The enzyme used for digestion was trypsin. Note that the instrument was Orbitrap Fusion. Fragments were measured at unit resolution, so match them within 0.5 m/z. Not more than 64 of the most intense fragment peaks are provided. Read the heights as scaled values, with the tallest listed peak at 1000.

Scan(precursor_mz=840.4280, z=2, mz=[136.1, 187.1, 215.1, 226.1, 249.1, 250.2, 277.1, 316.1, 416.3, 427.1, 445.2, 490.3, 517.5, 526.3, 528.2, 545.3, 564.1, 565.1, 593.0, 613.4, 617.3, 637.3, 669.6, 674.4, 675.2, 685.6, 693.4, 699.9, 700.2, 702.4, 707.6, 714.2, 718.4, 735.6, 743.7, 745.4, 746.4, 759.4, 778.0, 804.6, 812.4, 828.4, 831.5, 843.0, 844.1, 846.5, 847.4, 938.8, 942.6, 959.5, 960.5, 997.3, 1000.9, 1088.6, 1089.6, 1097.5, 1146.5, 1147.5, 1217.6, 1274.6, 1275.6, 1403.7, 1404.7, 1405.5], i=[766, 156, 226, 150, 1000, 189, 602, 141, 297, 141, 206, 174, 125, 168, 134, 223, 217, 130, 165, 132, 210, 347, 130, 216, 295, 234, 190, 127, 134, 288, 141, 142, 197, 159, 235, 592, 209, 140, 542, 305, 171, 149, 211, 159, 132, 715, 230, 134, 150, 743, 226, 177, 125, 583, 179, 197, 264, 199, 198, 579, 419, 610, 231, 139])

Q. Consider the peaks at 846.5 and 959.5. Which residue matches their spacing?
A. Peak-to-peak difference 113.0; matches leucine or isoleucine (L/I), residue mass 113.1.

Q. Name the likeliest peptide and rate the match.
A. YLEGEELTAEEIRK
How sure: near certain
Lower-ranked matches: nothing close

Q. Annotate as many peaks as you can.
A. a2 at 249.1, y8 at 959.5, y7 at 846.5, y12 at 1403.7, b2 at 277.1, y6 at 745.4, y9 at 1088.6, y11 at 1274.6, y11 iso1 at 1275.6, y3 at 416.3, y12^2 at 702.4, y12 iso1 at 1404.7, y7 iso1 at 847.4, y8 iso1 at 960.5, y4 at 545.3, y5 at 674.4, p-H2O^2 at 831.5, y6 iso1 at 746.4, b4-H2O at 445.2, y10 at 1217.6, a6 or y12-H2O^2 at 693.4, y9 iso1 at 1089.6, y7-H2O at 828.4, y4-NH3 at 528.2